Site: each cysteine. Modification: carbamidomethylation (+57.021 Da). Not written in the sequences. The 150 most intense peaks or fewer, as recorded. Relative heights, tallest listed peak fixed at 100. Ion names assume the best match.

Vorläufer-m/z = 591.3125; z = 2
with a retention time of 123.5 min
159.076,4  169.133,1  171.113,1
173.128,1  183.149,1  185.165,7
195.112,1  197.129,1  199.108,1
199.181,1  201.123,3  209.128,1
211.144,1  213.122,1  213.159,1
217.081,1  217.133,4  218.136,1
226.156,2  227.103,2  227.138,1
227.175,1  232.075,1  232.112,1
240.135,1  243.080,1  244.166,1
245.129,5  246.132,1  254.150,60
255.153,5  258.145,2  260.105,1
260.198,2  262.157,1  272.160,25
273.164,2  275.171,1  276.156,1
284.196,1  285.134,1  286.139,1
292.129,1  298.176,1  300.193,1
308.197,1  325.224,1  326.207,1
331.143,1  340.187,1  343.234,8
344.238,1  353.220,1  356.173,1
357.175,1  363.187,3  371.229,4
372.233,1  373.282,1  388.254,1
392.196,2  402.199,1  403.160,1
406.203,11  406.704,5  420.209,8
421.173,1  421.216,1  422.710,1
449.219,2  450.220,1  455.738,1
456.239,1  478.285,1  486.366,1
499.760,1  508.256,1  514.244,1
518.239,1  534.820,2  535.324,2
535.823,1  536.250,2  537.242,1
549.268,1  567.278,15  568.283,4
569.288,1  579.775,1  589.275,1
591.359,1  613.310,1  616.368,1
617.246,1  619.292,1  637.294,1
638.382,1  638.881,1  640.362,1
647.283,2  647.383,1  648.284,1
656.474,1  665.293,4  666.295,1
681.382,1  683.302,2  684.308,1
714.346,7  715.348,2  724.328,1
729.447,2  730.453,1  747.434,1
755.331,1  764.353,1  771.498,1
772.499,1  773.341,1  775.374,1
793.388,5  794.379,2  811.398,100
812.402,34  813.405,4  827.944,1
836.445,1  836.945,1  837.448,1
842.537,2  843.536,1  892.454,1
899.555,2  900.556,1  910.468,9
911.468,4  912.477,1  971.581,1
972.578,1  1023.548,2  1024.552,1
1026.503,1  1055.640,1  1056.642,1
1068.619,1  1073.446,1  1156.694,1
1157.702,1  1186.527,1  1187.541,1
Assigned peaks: 159.076 b2 | 169.133 internal VP-CO | 173.128 internal SL-CO | 185.165 internal LV-CO | 197.129 internal VP | 201.123 internal SL | 213.159 internal LV | 217.081 internal SE | 217.133 internal PF-CO | 218.136 internal PF-CO iso1 | 244.166 a3 | 245.129 internal PF | 246.132 internal PF iso1 | 254.150 b3-H2O | 255.153 b3-H2O iso1 | 258.145 y2-H2O | 272.160 b3 | 273.164 b3 iso1 | 276.156 y2 | 292.129 internal FGS | 300.193 internal SLV | 343.234 a4 | 344.238 a4 iso1 | 353.220 b4-H2O | 363.187 y3 | 371.229 b4 | 372.233 b4 iso1 | 392.196 internal PFF | 402.199 y4-H2O | 406.203 y7²⁺ | 406.704 y7²⁺ iso1 | 420.209 y4 | 421.173 internal FGSE | 421.216 y4 iso1 | 449.219 internal PFFG | 450.220 internal PFFG iso1 | 455.738 y8²⁺ | 456.239 y8²⁺ iso1 | 536.250 internal PFFGS | 549.268 y5-H2O | 567.278 y5 | 568.283 y5 iso1 | 569.288 y5 iso2 | 665.293 internal PFFGSE | 666.295 internal PFFGSE iso1 | 714.346 y6 | 715.348 y6 iso1 | 793.388 y7-H2O | 794.379 y7-NH3 | 811.398 y7 | 812.402 y7 iso1 | 813.405 y7 iso2 | 892.454 y8-H2O | 910.468 y8 | 911.468 y8 iso1 | 912.477 y8 iso2 | 1023.548 y9 | 1024.552 y9 iso1
Top hit: ASLVPFFGSEK 99%
Elemental formula: C56H84N12O16
Calculated monoisotopic mass: 1180.6128 Da
Error: -2.0 ppm
Intensity explained: 83%
Backbone bonds with an ion: 8 of 10
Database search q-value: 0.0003
Source protein: Ferredoxin oxidoreductase gamma subunit (forG2, O67231)
Protein positions: 34-44
Species: Aquifex aeolicus
Observed mass: 1180.610 Da
Order taken from the database: A1-S2, E10-K11

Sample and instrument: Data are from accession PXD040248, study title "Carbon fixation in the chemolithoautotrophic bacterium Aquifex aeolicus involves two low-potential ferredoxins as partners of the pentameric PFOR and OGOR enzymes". Sample: Aquifex aeolicus. Sample details: strain: VF5; material: cells; medium: SME mineral medium with thiosulfate under H2/CO2; time: late exponential phase; extract: total protein extract (5% SDS), S-Trap digestion. Digestion was done with trypsin. Note that the data were acquired on Q Exactive with HCD fragmentation.